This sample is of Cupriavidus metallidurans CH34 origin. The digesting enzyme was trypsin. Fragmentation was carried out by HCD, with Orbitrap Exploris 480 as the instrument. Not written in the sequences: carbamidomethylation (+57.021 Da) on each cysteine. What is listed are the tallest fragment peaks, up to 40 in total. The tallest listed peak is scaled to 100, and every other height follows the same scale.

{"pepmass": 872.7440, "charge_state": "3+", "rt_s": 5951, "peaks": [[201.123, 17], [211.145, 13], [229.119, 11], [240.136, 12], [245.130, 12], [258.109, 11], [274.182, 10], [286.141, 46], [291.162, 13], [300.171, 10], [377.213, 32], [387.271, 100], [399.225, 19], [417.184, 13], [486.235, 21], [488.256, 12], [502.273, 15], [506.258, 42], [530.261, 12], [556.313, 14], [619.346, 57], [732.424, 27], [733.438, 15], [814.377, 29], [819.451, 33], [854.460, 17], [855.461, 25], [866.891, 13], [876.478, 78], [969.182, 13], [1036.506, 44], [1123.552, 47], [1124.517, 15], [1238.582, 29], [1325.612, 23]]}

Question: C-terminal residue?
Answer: R (arginine).

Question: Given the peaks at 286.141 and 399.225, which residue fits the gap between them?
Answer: That is a gap of 113.084, so it matches leucine or isoleucine (L/I) (residue mass 113.084).

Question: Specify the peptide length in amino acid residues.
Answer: It contains 26 residues.

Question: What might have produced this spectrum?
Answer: IGDLMGSGTISGTTSDSCGSLLETTR
Estimated confidence: 0.99

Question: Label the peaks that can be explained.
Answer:
201.123  internal IS
229.119  internal DL
245.130  internal LM
286.141  b3
377.213  y3
399.225  b4
417.184  internal GDLM
488.256  y4-H2O
502.273  a5
506.258  y4
530.261  b5
619.346  y5
732.424  y6
814.377  b9-H2O
819.451  y7
876.478  y8
1036.506  y9
1123.552  y10
1238.582  y11
1325.612  y12

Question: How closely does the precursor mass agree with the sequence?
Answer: By calculation the m/z is 872.7424, which means an error of +1.8 ppm.

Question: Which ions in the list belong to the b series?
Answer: b3, b4 and b5.

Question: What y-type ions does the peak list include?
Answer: y3, y4, y5, y6, y7, y8, y9, y10, y11 and y12.